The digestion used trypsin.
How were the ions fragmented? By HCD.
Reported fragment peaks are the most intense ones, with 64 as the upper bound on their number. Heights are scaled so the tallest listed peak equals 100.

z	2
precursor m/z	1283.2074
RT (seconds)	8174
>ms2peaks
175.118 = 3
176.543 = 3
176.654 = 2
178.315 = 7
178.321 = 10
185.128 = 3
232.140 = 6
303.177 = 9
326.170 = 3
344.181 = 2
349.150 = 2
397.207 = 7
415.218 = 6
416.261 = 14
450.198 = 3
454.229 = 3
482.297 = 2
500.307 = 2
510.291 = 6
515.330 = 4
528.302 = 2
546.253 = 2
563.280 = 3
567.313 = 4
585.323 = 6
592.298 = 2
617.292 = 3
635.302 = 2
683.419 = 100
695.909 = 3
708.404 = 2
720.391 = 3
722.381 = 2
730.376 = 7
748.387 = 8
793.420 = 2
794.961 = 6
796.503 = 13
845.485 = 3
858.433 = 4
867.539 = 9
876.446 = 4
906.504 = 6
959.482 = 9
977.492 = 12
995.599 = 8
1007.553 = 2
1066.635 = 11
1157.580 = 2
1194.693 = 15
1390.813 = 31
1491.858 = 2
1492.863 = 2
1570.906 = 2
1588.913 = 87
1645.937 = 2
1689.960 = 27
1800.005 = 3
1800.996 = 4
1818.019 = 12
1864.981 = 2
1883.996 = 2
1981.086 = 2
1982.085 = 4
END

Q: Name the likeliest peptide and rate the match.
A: ALETLGYQTPTPVQAQAIPAVLAGR [99%]

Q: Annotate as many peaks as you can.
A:
y1	175.118
b2	185.128
y2	232.140
y3	303.177
int(LET-H2O)	326.170
int(LET)	344.181
int(GYQ)	349.150
b4-H2O	397.207
b4	415.218
y4	416.261
int(GYQT)	450.198
a5	500.307
b5-H2O	510.291
y5	515.330
b5	528.302
b6-H2O	567.313
b6	585.323
y7	683.419
y14²⁺	695.909
a7	720.391
b7-H2O	730.376
b7	748.387
y16²⁺	794.961
y8	796.503
y17²⁺	845.485
b8-H2O	858.433
y9	867.539
b8	876.446
b9-H2O	959.482
b9	977.492
y10	995.599
y11	1066.635
b11-H2O	1157.580
y12	1194.693
y14	1390.813
y15	1491.858
y15 isotope	1492.863
y16-H2O	1570.906
y16	1588.913
y17	1689.960
y18-H2O	1800.005
y18-NH3	1800.996
y18	1818.019
b18-H2O	1864.981
y19	1981.086
y19 isotope	1982.085

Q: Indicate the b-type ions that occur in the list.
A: b2, b4, b5, b6, b7, b8 and b9.